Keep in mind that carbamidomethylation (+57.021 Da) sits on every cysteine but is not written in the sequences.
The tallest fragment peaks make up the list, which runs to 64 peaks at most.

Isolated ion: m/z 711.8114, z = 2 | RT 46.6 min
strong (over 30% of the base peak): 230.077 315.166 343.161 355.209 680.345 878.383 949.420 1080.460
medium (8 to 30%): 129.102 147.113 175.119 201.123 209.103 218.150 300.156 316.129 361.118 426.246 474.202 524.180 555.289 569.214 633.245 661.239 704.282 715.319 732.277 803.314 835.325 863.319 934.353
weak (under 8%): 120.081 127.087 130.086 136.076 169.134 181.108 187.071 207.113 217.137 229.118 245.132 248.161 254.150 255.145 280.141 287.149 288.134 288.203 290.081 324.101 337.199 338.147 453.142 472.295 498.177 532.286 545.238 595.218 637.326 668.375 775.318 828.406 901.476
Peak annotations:
y1 +K: 147.113
y2 +A: 218.150
y3 +H: 355.209
y4 +A: 426.246
y5 +E: 555.289
y6 +C: 715.319
y7 +Y: 878.383
y8 +A: 949.420
y9 +M: 1080.460
b2 +[Carbamyl]-AD: 230.077
b3 +L: 343.161
b4 +M: 474.202
b5 +A: 545.238
y1-H2O: 129.102
y1-NH3: 130.086
y2-NH3: 201.123
y3-H2O: 337.199
a3: 315.166
int AH-CO: 181.108
int AH: 209.103
int LM-CO: 217.137
int DL: 229.118
int LM: 245.132
int AHA: 280.141
int CE: 290.081
int YC: 324.101
int EAH: 338.147
int CEA: 361.118
int YCE: 453.142
int CEAH: 498.177
int AYCE: 524.180
Imm-Y: 136.076
Possible peptides:
1. [Carbamyl]-ADLMAYCEAHAK [almost certain]
Formula: C59H91N17O20S2 | Monoisotopic mass: 1421.6068 Da | Precursor error: +1.0 ppm | Explained intensity: 69% | Backbone bonds with an ion: 10 of 11 | From protein: Guanine nucleotide-binding protein G(I)/G(S)/G(O) subunit gamma-2 (GNG2, P59768) | Position in protein: 35-46 | Protein's organism: Homo sapiens | Neutral mass: 1421.608 Da | Residues the ladder does not order: A1-D2

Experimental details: Organism: Homo sapiens. Fragmentation type: HCD.